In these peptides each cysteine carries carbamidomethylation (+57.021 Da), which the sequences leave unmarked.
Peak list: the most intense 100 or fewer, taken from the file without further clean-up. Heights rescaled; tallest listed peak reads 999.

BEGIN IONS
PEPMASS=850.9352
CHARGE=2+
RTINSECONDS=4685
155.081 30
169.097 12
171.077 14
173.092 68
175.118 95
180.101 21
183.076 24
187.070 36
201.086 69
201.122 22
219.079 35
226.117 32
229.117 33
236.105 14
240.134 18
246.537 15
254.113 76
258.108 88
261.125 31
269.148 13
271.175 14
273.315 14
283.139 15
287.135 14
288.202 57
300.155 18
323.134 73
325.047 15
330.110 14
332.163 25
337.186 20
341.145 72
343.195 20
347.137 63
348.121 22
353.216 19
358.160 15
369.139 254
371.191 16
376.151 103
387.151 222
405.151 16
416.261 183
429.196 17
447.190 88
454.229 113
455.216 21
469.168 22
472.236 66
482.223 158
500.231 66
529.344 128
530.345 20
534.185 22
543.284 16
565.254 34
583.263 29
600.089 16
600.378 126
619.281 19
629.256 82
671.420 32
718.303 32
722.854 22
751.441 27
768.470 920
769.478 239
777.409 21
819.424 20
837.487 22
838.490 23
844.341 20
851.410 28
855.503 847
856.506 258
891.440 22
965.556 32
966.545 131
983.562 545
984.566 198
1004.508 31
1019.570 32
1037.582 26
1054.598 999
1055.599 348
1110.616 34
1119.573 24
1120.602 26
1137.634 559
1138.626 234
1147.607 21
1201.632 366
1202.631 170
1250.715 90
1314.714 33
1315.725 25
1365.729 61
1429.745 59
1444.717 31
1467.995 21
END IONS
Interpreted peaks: 169.10 -> PA internal | 173.09 -> a2 | 175.12 -> y1 | 183.08 -> b2-H2O | 187.07 -> AD internal | 201.09 -> b2 | 201.12 -> DI-CO internal | 219.08 -> M(+15.99)A internal | 229.12 -> DI internal | 240.13 -> PAA internal | 254.11 -> b3-H2O | 258.11 -> AAD internal | 261.13 -> IM(+15.99) internal | 271.18 -> y2-NH3 | 287.14 -> AQS internal | 288.20 -> y2 | 300.16 -> ADI internal | 332.16 -> IM(+15.99)A internal | 347.14 -> M(+15.99)AQ internal | 353.22 -> PAAI internal | 369.14 -> b4-H2O | 371.19 -> AADI internal | 376.15 -> DIM(+15.99) internal | 387.15 -> b4 | 416.26 -> y3 | 447.19 -> ADIM(+15.99) internal | 472.24 -> a5 | 482.22 -> b5-H2O | 500.23 -> b5 | 529.34 -> y4 | 530.35 -> y4 M+1 | 600.38 -> y5 | 629.26 -> b6-H2O | 671.42 -> y6 | 718.30 -> b7 | 751.44 -> y7-NH3 | 768.47 -> y7 | 769.48 -> y7 M+1 | 777.41 -> y15-H2O++ | 837.49 -> y8-H2O | 838.49 -> y8-H2O M+1 | 855.50 -> y8 | 856.51 -> y8 M+1 | 965.56 -> y9-H2O | 983.56 -> y9 | 984.57 -> y9 M+1 | 1054.60 -> y10 | 1055.60 -> y10 M+1 | 1137.63 -> y11-CH4SO | 1201.63 -> y11 | 1202.63 -> y11 M+1 | 1250.72 -> y12-CH4SO | 1314.71 -> y12 | 1315.73 -> y12 M+1 | 1429.75 -> y13
Best candidate: EAADIM(+15.99)AQSPAAIQLR (99%)
Calculated mass: 1699.8563 Da
Mass error: -0.3 ppm
Bonds covered: 14 of 15
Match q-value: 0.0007
Precursor neutral mass: 1699.856 Da
Residues whose order the peaks leave open: E1-A2

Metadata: The origin of the sample is Mytilus edulis. Experimental condition: material: digestive gland mitochondria; extract: phosphoprotein enrichment; treatment: normoxic control. The enzyme used for digestion was trypsin. Data acquired on Q Exactive.